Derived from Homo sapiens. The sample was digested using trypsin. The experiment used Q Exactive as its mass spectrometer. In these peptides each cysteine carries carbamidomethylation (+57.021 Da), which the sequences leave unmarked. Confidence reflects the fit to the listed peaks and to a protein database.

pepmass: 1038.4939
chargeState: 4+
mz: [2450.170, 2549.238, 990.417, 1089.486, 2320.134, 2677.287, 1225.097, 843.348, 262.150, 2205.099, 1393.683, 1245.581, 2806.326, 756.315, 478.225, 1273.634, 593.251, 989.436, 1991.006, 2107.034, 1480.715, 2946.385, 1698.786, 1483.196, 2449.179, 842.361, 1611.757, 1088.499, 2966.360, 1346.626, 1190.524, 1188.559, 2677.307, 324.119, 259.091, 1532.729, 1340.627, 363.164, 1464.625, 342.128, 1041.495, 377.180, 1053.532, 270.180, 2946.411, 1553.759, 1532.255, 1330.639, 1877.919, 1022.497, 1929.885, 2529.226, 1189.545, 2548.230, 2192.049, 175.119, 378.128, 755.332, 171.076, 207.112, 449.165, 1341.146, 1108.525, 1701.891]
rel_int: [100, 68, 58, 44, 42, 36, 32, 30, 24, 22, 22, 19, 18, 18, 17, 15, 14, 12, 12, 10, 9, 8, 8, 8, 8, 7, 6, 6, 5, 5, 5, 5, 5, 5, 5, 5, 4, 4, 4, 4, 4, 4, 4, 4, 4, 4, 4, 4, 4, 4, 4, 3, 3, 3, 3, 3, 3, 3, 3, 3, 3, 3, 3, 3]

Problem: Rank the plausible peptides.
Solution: SFQLAVETFHQQHPQVIDVDEVEETGVVFSYNTDSR (0.99)

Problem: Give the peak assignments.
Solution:
175.119 → y1
207.112 → a2
262.150 → y2
363.164 → b3
377.180 → y3
478.225 → y4
755.332 → y6
842.361 → y7
989.436 → y8
1053.532 → b18 2+
1088.499 → y9
1225.097 → b21 2+
1330.639 → b23-NH3 2+
1532.255 → b27 2+
1553.759 → b13
1877.919 → b16
1991.006 → b17
2205.099 → b19
2320.134 → b20
2449.179 → b21
2548.230 → b22
2677.287 → b23
2806.326 → b24
2946.385 → b26-H2O

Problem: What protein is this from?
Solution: Nidogen-1 (NID1, P14543), residues 352 to 387.

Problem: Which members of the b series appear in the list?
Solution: b3, b13, b16, b17, b18, b19, b20, b21, b22, b23, b24 and b27.

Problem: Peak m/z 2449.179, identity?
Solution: m/z: 2449.179 | Ion: b21 | Description: the first 21 residues (SFQLAVETFHQQHPQVIDVDE), charge 1+

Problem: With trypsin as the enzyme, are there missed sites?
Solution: None present.